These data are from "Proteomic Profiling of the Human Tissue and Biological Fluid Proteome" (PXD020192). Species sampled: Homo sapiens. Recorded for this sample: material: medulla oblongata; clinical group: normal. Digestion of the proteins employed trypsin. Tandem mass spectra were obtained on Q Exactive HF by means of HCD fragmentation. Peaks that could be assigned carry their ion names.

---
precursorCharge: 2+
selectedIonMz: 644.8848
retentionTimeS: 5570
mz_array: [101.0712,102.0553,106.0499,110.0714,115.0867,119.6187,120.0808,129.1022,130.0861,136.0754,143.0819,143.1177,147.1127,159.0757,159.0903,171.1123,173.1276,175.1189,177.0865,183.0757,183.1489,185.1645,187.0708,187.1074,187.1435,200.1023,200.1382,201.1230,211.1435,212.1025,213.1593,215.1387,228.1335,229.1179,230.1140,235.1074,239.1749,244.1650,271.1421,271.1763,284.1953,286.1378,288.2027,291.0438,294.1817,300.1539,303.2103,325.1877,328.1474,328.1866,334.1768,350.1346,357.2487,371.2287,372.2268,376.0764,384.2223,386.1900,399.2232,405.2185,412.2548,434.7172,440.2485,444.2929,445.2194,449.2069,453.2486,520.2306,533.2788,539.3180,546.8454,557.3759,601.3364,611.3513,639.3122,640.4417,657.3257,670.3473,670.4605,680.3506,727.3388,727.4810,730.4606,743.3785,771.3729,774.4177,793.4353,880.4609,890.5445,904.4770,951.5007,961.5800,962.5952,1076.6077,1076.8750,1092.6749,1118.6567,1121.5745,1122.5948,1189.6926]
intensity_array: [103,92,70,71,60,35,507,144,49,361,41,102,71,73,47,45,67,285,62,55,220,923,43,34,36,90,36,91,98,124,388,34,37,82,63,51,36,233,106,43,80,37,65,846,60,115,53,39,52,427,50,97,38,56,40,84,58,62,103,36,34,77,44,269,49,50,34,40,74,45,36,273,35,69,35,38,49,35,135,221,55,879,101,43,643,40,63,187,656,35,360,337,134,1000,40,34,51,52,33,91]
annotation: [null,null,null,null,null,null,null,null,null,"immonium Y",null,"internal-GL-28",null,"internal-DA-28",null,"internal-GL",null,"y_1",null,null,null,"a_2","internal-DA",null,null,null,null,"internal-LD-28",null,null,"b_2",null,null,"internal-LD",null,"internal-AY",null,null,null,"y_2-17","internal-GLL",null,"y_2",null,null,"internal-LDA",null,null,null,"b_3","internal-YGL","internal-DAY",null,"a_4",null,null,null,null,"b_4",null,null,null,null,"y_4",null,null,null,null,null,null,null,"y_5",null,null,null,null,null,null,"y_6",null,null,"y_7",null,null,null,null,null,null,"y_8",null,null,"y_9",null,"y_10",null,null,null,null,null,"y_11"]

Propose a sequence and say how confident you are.
- VLDAYGLLGVLR, very strong

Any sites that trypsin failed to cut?
Zero.

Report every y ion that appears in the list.
y1, y2, y4, y5, y6, y7, y8, y9, y10 and y11.